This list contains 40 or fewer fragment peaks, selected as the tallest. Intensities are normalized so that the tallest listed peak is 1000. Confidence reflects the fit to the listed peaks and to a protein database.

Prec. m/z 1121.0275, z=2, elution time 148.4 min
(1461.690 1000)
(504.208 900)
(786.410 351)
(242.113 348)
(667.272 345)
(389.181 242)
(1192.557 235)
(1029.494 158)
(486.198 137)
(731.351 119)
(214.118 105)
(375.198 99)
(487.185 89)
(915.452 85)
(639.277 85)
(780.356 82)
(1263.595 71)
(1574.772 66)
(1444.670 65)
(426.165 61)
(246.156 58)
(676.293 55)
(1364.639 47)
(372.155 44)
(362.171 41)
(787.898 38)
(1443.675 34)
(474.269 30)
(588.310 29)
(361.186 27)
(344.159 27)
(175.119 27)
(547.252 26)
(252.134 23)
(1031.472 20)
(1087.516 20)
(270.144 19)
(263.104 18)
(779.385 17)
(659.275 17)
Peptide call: [Formyl]-NVFDYLPTAYNEPTNVEAR
Probability: 0.80
Other contenders: none of these, 0.20
Measured neutral mass: 2240.040 Da
Ions assigned:
(1461.690 1000) = y13+
(504.208 900) = b4+
(786.410 351) = y7+
(242.113 348) = b2+
(667.272 345) = b5+
(389.181 242) = b3+
(1192.557 235) = y10+
(1029.494 158) = y9+
(486.198 137) = b4-H2O+
(731.351 119) = y13++
(214.118 105) = a2+
(375.198 99) = y3+
(487.185 89) = b4-NH3+
(915.452 85) = y8+
(639.277 85) = a5+
(780.356 82) = b6+
(1263.595 71) = y11+
(1574.772 66) = y14+
(1444.670 65) = y13-NH3+
(426.165 61) = internal FDY
(246.156 58) = y2+
(676.293 55) = internal PTAYNE
(1364.639 47) = y12+
(372.155 44) = b3-NH3+
(362.171 41) = internal VFD
(787.898 38) = y14++
(1443.675 34) = y13-H2O+
(474.269 30) = y4+
(588.310 29) = y5+
(361.186 27) = a3+
(344.159 27) = unassigned
(175.119 27) = y1+
(547.252 26) = internal PTAYN
(252.134 23) = internal PTA-H2O
(1031.472 20) = unassigned
(1087.516 20) = unassigned
(270.144 19) = internal PTA
(263.104 18) = internal FD
(779.385 17) = y14-NH3++
(659.275 17) = unassigned

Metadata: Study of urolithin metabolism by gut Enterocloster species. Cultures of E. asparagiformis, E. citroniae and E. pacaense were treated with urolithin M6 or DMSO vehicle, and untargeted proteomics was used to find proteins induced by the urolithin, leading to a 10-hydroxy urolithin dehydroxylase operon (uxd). The sample: material: cell lysate; treatment: vehicle (DMSO); time: 4 h. Digest: trypsin. Data acquired on Orbitrap Fusion.